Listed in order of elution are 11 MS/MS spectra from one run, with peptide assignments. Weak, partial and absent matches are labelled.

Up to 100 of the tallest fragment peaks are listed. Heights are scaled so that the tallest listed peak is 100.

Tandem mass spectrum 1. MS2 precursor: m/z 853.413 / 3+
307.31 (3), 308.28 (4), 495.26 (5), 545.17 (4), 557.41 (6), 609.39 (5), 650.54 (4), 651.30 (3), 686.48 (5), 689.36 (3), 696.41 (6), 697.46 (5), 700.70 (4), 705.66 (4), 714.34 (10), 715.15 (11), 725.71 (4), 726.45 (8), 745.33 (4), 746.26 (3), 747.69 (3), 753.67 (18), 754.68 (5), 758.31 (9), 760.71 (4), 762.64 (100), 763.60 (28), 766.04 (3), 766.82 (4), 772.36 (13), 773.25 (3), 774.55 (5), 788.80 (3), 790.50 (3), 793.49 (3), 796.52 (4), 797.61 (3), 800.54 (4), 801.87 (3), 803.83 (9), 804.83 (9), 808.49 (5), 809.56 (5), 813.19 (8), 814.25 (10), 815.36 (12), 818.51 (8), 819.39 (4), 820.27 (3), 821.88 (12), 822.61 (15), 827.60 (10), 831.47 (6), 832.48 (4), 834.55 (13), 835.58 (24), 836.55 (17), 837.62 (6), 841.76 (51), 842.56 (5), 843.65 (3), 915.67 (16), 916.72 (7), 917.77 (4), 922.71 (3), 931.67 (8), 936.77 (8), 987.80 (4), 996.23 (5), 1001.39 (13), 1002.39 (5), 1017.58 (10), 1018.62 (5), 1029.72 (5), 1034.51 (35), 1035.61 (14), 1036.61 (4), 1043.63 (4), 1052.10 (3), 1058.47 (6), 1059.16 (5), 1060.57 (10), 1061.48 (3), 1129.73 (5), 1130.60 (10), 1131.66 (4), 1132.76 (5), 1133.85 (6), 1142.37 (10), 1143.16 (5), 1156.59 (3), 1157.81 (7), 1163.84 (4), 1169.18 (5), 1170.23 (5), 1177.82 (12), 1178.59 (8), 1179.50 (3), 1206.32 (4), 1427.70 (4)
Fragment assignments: y8 at 686.48, y9 at 814.25, y10 at 915.67, y11 at 1043.63, y12 at 1130.60, y15 at 1427.70, y15++ at 714.34, y22++ at 1129.73, y22+++ at 753.67, y23+++ at 772.36, b6 at 696.41, b9 at 1034.51, b12++ at 650.54, b13++ at 715.15, b14++ at 758.31, b15++ at 822.61, b18++ at 1001.39, b22++ at 1142.37, b24+++ at 804.83, b9-NH3 at 1017.58, y10 M+1 at 916.72, b9-NH3 M+1 at 1018.62, b9 M+1 at 1035.61
Best candidate: NEGHEEKPLPPAQ(+0.98)SQTQEGGPAAGK [medium] or N(+0.98)EGHEEKPLPPAQSQTQEGGPAAGK [very low]
Too few site-determining ions to place the modification firmly.

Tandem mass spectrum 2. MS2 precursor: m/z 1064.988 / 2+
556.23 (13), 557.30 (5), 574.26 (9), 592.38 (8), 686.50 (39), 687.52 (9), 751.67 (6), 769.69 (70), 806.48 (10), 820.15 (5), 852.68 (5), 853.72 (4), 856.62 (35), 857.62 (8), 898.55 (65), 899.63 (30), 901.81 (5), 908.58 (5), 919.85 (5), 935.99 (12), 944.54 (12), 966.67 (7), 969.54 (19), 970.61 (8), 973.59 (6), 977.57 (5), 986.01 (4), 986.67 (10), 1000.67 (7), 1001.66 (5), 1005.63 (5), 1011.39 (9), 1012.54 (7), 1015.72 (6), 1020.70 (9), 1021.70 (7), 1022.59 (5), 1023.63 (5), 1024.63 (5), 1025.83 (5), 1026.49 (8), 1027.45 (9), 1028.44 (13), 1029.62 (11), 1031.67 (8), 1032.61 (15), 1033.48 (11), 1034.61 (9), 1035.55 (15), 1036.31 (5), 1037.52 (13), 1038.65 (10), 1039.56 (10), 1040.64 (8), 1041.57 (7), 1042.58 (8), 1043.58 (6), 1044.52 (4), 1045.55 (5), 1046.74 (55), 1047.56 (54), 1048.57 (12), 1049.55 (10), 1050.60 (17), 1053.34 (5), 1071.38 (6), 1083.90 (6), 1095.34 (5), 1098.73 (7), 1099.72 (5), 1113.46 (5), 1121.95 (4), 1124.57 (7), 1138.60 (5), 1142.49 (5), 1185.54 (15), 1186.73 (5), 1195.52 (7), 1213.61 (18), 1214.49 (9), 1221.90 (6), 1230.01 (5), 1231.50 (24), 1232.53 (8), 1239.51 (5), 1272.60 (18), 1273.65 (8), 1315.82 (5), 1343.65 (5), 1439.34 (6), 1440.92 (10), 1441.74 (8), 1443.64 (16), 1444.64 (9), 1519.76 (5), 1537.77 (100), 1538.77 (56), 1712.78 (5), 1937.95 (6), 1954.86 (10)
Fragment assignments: y7 at 686.50, y9 at 898.55, y10 at 969.54, y11 at 1098.73, y12 at 1185.54, y13 at 1272.60, y14 at 1343.65, y15 at 1440.92, y16 at 1537.77, y16++ at 769.69, y17++ at 856.62, y20++ at 986.01, b6 at 592.38, b10 at 944.54, b11 at 1031.67, b13 at 1231.50, b15 at 1443.64, b21 at 1954.86, y16-H2O at 1519.76, y21-H2O++ at 1020.70, b6-H2O at 574.26, b12-H2O at 1142.49, b13-H2O at 1213.61, b21-NH3 at 1937.95, y7 M+1 at 687.52, y9 M+1 at 899.63, y10 M+1 at 970.61, y11 M+1 at 1099.72, y12 M+1 at 1186.73, b13-H2O M+1 at 1214.49, b13 M+1 at 1232.53, y13 M+1 at 1273.65, y15 M+1 at 1441.74, b15 M+1 at 1444.64, y16 M+1 at 1538.77
Best candidate: ASTASC(+71.04)PPASSEAPDGPTNAAR [medium]

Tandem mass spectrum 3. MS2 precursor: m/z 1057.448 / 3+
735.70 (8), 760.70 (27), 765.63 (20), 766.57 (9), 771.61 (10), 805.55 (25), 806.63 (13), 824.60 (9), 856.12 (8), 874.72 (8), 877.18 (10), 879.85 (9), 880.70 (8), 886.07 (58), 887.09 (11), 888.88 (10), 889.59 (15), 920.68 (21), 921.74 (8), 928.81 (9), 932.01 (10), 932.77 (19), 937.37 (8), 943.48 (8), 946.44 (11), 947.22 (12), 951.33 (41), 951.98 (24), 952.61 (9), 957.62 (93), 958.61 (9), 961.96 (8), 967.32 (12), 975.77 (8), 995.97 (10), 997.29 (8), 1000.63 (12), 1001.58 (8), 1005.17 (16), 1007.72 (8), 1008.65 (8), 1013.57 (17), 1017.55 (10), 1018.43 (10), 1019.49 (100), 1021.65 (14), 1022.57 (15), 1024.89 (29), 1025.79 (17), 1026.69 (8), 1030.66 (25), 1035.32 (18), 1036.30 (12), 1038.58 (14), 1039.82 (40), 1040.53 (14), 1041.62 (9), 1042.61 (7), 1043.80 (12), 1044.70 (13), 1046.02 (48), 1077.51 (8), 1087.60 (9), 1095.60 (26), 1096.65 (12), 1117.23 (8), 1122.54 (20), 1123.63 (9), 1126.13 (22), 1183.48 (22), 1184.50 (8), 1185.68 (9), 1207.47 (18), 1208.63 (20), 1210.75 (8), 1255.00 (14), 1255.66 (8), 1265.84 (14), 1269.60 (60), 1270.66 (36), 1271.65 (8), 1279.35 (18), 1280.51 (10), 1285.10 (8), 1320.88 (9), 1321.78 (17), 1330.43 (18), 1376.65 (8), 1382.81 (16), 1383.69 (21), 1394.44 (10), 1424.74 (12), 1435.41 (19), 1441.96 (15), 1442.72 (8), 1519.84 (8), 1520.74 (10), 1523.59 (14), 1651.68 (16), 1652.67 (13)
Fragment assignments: y7 at 805.55, y8 at 920.68, y10 at 1122.54, y11 at 1269.60, y12 at 1382.81, y13 at 1519.84, y13++ at 760.70, y14++ at 824.60, y16++ at 946.44, y20++ at 1208.63, y21++ at 1265.84, y22++ at 1330.43, y24++ at 1435.41, y26+++ at 1019.49, b12 at 1394.44, b13 at 1523.59, b14 at 1651.68, b16++ at 951.33, b17++ at 1024.89, b19++ at 1126.13, b20++ at 1183.48, b25+++ at 961.96, b12-H2O at 1376.65, b15-H2O++ at 886.07, b19-H2O++ at 1117.23, y9-H2O or b9-H2O at 1017.55, b9-NH3 or y9-NH3 at 1018.43, b9 or y9 at 1035.32, y7 M+1 at 806.63, y8 M+1 at 921.74, y10 M+1 at 1123.63, b14 M+1 at 1652.67
Best candidate: DGEPIENEEEDDEKHIFSDDSSELTIR and a sodium ion in place of a proton (+21.982 Da), position not fixed by the fragments [fairly high]

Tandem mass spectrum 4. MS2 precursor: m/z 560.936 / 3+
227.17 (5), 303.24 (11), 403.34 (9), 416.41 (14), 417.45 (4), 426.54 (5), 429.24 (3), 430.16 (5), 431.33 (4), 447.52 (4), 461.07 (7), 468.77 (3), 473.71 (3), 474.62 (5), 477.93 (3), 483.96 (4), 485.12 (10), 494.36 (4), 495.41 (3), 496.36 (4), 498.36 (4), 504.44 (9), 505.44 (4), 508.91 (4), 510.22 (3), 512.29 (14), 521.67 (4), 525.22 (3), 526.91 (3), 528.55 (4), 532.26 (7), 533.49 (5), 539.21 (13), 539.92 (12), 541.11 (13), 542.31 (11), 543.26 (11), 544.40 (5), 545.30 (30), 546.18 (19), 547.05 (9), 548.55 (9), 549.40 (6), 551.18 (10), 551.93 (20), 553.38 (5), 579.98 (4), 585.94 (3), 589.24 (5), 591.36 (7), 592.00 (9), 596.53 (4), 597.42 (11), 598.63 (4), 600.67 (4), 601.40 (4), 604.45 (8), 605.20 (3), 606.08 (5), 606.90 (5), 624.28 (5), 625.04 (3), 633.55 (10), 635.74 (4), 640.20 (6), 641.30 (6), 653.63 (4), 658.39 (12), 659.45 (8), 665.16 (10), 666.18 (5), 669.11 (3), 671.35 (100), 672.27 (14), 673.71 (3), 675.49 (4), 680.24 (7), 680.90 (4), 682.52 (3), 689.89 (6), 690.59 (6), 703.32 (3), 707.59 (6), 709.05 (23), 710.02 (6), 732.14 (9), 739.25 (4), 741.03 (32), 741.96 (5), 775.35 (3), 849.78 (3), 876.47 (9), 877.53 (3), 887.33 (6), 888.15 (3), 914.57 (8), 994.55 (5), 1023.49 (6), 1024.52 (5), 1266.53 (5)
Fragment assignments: y2 at 303.24, y3 at 416.41, y4 at 545.30, y5 at 658.39, y8++ at 541.11, y9++ at 591.36, y12++ at 741.03, b6 at 601.40, b8 at 876.47, b9 at 1023.49, b9++ at 512.29, b11++ at 633.55, b4 or y6++ at 403.34, y3 M+1 at 417.45, b8 M+1 at 877.53, b9 M+1 at 1024.52
Best candidate: TVDSPTC(+57.02)DFLELQR [high]
Molecular formula: C71H113N19O26S; Calculated monoisotopic mass: 1679.7825 Da; Termini: one end was not made by the enzyme

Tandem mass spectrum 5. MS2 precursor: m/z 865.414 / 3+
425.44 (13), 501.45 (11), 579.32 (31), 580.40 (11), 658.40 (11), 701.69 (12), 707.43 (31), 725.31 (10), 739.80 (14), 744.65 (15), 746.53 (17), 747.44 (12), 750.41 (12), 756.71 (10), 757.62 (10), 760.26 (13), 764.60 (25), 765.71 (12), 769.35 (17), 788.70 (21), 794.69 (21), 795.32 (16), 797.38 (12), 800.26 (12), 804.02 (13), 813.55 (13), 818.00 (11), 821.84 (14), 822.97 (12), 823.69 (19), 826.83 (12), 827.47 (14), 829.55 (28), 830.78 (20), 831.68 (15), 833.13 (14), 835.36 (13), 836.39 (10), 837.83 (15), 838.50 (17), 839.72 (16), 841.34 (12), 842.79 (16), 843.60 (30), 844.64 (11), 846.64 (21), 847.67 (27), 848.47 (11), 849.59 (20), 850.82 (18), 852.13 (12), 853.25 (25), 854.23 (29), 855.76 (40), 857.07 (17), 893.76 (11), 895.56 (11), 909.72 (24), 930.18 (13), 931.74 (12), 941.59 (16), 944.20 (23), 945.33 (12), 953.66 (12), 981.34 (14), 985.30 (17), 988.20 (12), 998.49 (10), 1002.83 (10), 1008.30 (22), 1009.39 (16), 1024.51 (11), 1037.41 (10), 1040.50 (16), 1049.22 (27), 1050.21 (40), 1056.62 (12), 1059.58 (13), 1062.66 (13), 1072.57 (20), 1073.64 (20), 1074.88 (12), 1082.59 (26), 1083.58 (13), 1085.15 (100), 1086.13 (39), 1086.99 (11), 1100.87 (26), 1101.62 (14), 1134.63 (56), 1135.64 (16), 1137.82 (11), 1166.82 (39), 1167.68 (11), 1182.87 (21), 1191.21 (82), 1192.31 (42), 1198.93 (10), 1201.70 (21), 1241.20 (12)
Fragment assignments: y4 at 579.32, y5 at 707.43, y7 at 941.59, y8 at 1056.62, y18++ at 1085.15, y19++ at 1134.63, y20++ at 1191.21, b4 at 425.44, b8 at 909.72, b17++ at 944.20, b18++ at 1008.30, b20++ at 1166.82, y13++ or y20+++ at 794.69, y4 M+1 at 580.40
Best candidate: IVLVAEQRPDASEEDSFQWMSR via the M+1 peak [medium] or IVLVAEQ(+0.98)RPDASEEDSFQWMSR [very low]

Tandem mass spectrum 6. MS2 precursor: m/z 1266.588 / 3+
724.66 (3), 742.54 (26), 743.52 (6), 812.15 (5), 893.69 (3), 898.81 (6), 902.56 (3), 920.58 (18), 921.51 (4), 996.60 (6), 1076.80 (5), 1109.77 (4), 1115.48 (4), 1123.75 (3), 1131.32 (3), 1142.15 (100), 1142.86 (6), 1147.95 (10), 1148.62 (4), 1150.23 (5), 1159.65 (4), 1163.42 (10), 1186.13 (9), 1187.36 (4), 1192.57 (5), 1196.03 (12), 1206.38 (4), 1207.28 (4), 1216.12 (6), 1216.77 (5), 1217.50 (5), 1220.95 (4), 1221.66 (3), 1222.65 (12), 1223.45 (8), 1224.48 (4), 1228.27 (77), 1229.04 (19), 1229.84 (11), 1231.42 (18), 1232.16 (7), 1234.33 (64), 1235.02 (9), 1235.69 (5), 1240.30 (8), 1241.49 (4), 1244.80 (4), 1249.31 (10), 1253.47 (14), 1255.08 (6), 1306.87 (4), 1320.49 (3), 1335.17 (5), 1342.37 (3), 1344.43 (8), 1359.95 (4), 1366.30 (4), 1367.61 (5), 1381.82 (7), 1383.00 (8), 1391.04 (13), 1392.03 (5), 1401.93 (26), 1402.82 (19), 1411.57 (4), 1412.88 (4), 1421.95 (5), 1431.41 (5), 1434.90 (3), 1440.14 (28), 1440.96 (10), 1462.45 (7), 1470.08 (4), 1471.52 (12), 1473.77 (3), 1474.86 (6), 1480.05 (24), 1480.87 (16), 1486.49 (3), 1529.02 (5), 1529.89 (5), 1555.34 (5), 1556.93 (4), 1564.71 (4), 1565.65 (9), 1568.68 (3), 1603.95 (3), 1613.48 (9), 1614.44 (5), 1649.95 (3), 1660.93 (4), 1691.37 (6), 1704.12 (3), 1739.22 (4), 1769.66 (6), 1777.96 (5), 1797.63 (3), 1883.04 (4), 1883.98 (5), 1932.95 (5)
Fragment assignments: nothing assigned
Best candidate: no reliable match

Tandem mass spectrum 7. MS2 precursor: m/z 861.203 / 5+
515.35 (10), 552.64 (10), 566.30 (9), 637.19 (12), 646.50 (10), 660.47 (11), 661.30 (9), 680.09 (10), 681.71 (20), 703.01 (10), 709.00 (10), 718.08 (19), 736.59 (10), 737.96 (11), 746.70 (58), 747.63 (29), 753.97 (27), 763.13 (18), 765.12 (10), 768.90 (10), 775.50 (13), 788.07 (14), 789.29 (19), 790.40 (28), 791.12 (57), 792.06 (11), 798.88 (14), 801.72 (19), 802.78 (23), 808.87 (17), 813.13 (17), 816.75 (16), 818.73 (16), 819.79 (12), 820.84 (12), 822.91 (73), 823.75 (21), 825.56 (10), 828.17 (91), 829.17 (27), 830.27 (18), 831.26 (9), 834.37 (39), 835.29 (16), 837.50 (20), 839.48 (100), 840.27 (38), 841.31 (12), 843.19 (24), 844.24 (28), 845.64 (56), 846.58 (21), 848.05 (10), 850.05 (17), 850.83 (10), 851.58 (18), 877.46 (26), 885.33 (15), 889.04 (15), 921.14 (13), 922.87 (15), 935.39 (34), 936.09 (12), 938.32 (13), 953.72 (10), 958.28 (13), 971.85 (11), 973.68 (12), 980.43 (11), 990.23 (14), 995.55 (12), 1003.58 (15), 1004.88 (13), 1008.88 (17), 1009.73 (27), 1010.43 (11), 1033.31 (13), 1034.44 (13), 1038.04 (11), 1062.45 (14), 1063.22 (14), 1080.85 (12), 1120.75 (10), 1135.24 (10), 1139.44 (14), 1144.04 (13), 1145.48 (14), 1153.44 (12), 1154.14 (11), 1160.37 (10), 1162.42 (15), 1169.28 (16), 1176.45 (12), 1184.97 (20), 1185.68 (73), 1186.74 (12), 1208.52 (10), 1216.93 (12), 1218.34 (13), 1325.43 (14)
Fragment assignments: b9 at 834.37, b19++ at 990.23, b24+++ at 845.64, y19+++ or y13++ at 746.70, b9 M+1 at 835.29
Best candidate: GPLGDSHLGEIWVHSAHNASGYFTIYGDESLQSDHFN(+0.98)SR [low] or GPLGDSHLGEIWVHSAHNASGYFTIYGDESLQ(+0.98)SDHFNSR [very low] or GPLGDSHLGEIWVHSAHNASGYFTIYGDESLQSDHFNSR via the M+1 peak [very low]
Either deamidation, or the instrument picked a heavier isotope.

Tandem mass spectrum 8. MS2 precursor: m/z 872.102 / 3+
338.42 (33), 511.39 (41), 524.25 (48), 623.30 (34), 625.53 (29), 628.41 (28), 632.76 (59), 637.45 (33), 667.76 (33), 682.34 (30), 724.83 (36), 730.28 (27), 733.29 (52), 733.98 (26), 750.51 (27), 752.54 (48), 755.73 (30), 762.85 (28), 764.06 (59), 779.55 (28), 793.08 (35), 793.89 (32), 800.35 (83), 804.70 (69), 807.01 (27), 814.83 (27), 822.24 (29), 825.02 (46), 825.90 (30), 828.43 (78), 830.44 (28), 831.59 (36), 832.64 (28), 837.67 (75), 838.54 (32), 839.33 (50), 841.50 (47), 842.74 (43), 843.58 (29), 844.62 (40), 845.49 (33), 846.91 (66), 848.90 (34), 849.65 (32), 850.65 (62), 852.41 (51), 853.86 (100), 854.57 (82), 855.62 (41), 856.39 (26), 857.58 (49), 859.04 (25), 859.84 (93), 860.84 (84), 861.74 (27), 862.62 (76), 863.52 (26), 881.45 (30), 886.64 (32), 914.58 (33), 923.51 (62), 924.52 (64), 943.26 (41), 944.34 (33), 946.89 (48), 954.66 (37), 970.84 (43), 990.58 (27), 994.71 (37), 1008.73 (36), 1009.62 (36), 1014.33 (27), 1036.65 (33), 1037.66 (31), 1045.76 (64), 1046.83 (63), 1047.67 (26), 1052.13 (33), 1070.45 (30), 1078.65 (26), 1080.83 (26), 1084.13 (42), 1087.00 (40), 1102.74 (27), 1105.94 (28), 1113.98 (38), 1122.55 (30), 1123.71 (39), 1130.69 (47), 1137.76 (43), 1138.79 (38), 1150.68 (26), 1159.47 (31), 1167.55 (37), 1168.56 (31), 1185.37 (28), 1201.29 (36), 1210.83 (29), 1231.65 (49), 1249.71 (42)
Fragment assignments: y3 at 524.25, y4 at 637.45, y7 at 923.51, y9 at 1167.55, y19++ at 1087.00, b6 at 628.41, b9 at 914.58, y9 M+1 at 1168.56
Best candidate: LTQVSVGQTSVYALDEN(+0.98)GNLWYR [medium] or LTQVSVGQTSVYALDENGN(+0.98)LWYR [very low]
Too few site-determining ions to place the modification firmly.

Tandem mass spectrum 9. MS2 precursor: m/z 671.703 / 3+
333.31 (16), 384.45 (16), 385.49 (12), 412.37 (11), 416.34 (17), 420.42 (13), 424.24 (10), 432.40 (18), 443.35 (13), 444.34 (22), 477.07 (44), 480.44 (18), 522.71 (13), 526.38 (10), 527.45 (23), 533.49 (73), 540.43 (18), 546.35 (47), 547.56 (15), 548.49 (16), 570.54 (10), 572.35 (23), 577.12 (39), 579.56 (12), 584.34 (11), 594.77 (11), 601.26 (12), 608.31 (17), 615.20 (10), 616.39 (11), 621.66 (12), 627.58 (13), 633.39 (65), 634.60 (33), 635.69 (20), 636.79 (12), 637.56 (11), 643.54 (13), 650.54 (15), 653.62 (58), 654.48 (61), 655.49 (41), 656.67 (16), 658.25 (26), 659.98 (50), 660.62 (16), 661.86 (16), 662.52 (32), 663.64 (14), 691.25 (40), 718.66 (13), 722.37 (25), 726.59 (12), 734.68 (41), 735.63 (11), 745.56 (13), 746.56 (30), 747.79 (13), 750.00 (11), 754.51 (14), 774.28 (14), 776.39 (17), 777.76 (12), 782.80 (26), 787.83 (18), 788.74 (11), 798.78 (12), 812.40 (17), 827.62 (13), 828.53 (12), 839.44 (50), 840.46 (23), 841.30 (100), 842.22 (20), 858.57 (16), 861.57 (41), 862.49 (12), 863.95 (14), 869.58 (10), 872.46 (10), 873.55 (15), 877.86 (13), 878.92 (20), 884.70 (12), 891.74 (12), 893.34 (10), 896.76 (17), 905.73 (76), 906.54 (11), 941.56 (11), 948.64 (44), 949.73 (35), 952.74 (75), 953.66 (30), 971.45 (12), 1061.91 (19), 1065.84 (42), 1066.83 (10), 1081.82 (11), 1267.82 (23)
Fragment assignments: y3 at 333.31, y4 at 432.40, y5 at 546.35, y6 at 633.39, y7 at 746.56, y8 at 861.57, y9 at 948.64, b5 at 527.45, b7 at 726.59, b8 at 839.44, b9 at 952.74, b9++ at 477.07, b10 at 1065.84, b10++ at 533.49, b11++ at 577.12, b12 at 1267.82, b13++ at 691.25, b14++ at 734.68, b16++ at 841.30, b17++ at 905.73, b8 M+1 at 840.46, y8 M+1 at 862.49, b9 M+1 at 953.66, b10 M+1 at 1066.83
Best candidate: LQN(+0.98)GLQALLISDLSNVEGK [medium] or LQ(+0.98)NGLQALLISDLSNVEGK [very low] or LQNGLQ(+0.98)ALLISDLSNVEGK [very low]
Too few site-determining ions to place the modification firmly.

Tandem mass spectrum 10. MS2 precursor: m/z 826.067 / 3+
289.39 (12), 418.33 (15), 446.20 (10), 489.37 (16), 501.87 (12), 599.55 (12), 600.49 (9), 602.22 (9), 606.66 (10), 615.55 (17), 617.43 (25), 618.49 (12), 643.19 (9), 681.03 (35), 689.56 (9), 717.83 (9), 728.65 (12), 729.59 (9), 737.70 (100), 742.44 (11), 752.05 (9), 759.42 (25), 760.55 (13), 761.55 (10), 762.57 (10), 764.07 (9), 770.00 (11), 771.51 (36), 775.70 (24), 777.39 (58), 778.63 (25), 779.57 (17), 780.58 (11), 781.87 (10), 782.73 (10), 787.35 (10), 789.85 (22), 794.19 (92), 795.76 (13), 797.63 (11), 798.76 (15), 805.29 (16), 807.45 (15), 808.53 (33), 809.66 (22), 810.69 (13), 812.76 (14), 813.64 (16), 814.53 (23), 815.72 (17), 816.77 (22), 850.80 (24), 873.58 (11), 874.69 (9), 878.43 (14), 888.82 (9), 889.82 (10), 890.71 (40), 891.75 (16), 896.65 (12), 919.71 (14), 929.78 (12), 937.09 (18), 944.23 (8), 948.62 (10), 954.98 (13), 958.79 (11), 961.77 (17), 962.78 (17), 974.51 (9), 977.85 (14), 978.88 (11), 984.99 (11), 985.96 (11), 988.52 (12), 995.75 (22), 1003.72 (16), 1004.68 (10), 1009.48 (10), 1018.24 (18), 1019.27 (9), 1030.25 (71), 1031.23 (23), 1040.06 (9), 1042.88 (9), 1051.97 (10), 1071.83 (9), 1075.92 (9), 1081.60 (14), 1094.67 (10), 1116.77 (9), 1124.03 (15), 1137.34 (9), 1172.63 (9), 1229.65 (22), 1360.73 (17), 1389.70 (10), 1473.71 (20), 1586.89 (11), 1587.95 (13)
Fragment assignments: y2 at 289.39, y3 at 418.33, y4 at 489.37, y5 at 617.43, y6 at 777.39, y7 at 890.71, y8 at 1003.72, y9 at 1116.77, y17++ at 995.75, b12 at 1229.65, b13 at 1360.73, b13++ at 681.03, b14 at 1473.71, b14++ at 737.70, b15 at 1586.89, b15++ at 794.19, b16++ at 850.80, b19++ at 1030.25, b20++ at 1094.67, y6-H2O at 759.42, b12++ or b6 at 615.55, y5 M+1 at 618.49, y6-H2O M+1 at 760.55, y7 M+1 at 891.75, y8 M+1 at 1004.68, b15 M+1 at 1587.95
Best candidate: NGDSLQLSN(+0.98)VEAMLILC(+57.02)QAENR [medium] or N(+0.98)GDSLQLSNVEAMLILC(+57.02)QAENR [very low] or NGDSLQ(+0.98)LSNVEAMLILC(+57.02)QAENR [very low]
Too few site-determining ions to place the modification firmly.

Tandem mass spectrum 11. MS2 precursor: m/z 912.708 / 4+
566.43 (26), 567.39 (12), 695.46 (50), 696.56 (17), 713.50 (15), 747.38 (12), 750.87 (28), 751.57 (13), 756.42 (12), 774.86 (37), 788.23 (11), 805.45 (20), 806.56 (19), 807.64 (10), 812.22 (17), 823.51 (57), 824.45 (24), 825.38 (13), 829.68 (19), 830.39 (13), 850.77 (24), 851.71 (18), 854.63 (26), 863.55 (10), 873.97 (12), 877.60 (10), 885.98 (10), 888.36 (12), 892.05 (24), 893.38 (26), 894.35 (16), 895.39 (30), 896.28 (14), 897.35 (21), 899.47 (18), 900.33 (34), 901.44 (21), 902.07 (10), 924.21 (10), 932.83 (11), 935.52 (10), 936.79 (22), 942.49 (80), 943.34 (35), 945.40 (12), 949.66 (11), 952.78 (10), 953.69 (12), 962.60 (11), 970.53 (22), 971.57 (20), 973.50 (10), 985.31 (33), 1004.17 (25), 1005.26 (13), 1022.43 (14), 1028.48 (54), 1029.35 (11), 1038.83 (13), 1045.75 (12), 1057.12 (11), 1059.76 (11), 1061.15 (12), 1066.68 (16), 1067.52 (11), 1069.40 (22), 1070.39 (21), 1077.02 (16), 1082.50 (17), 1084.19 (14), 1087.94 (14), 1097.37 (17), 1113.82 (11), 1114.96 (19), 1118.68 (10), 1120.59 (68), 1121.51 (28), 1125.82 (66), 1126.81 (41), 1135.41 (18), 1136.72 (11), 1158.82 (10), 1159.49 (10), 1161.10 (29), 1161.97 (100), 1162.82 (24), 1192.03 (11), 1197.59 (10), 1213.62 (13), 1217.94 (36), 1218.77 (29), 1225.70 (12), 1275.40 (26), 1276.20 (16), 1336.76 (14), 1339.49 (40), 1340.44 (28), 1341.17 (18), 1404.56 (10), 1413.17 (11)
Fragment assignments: y4 at 566.43, y5 at 695.46, y6 at 823.51, y7 at 970.53, y9 at 1213.62, y17++ at 1038.83, b8 at 935.52, b19++ at 1069.40, b20++ at 1125.82, b21+++ at 774.86, b22++ at 1217.94, b23++ at 1275.40, b24++ at 1339.49, b25+++ at 942.49, b26+++ at 985.31, b29+++ at 1120.59, y6-H2O at 805.45, y4 M+1 at 567.39, y5 M+1 at 696.56, y6 M+1 at 824.45
Best candidate: C(+57.02)LIADFSKPEAPLEIHLAMLALDQFQENYNR via the M+1 peak [fairly high]
Molecular formula: C163H252N42O49S2; Calculated monoisotopic mass: 3645.7960 Da

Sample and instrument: The sample was obtained from Mus musculus. Sample conditions: run type: fraction series; material: brain; extract: whole proteome, in-gel tryptic digest; fraction: 4. The protease used was trypsin. Fragmentation: CID; instrument: LTQ Orbitrap. MS2 resolution: low (0.5 m/z tolerance).